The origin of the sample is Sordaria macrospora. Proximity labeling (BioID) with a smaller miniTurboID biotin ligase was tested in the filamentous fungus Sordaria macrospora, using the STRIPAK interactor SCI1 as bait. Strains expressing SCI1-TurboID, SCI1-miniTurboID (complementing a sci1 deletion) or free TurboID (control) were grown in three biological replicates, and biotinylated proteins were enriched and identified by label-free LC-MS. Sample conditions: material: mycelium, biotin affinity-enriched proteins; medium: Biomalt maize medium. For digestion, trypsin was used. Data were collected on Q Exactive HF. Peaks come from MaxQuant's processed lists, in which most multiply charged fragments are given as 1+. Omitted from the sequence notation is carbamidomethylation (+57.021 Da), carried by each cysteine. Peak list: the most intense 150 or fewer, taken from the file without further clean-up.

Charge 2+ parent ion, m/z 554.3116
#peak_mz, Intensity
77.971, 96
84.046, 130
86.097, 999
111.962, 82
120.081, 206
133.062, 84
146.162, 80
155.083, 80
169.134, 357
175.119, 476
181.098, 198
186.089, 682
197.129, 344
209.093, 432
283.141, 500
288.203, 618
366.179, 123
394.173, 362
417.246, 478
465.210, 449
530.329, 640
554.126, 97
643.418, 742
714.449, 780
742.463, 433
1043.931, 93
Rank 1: (pyro)-QPGQALLELR
Reliability: 99%
Not ruled out: none close
Mods: cyclisation to pyroglutamate on the N-terminus
Molecular formula: C49H82N14O15
Calculated mass: 1106.6084 Da
Precursor mass error: +0.2 ppm
Cleavages seen: 7 of 9
Protein: Uncharacterized protein (SMACR_07427, A0A8S8ZP71)
Residues: 491-500
Species: Sordaria macrospora
Precursor neutral mass: 1106.609 Da
Order not shown by the fragments: Q1-P2, G3-Q4
Peak labels: 84.05 [a1] | 86.10 [L/I immonium] | 155.08 [int PG] | 175.12 [y1] | 181.10 [a2] | 186.09 [int GQ] | 209.09 [b2] | 283.14 [int PGQ] | 288.20 [y2] | 366.18 [a4] | 394.17 [b4] | 417.25 [y3] | 465.21 [b5] | 530.33 [y4] | 643.42 [y5] | 714.45 [y6]